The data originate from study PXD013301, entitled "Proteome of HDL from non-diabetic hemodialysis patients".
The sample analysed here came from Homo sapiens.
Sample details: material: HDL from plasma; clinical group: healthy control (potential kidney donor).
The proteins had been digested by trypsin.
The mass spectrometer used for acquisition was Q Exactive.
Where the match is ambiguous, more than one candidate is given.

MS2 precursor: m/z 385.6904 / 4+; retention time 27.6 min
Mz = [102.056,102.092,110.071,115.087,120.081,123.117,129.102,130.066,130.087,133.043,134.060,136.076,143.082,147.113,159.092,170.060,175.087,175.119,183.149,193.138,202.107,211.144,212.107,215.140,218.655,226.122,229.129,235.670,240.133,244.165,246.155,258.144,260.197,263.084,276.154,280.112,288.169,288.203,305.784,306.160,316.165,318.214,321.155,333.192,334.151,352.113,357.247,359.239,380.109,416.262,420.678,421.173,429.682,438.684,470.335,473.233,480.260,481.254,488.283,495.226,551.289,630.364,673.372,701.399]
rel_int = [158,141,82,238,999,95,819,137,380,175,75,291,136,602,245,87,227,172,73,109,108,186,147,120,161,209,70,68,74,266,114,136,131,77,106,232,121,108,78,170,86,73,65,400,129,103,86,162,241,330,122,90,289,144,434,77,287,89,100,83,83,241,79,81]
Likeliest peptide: C[+57.0215]FKEHSSLAFWK 90%
Mods: carbamidomethylation on C1 | Formula: C72H102N18O18S | Error: -1.0 ppm | Share of listed intensity explained: 44% | Backbone bonds with an ion: 5 of 11 | Source protein: Beta-2-glycoprotein 1 (APOH, P02749)
Peak identities: 102.056 imm(E); 110.071 imm(H); 120.081 imm(F); 129.102 y1-H2O+; 130.087 y1-NH3+; 133.043 a1+; 147.113 y1+; 159.092 imm(W); 276.154 y4++; 280.112 a2+; 316.165 y2-NH3+; 333.192 y2+; 429.682 b7-H2O++; 438.684 b7++; 480.260 y3+; 495.226 b8++; 551.289 y4+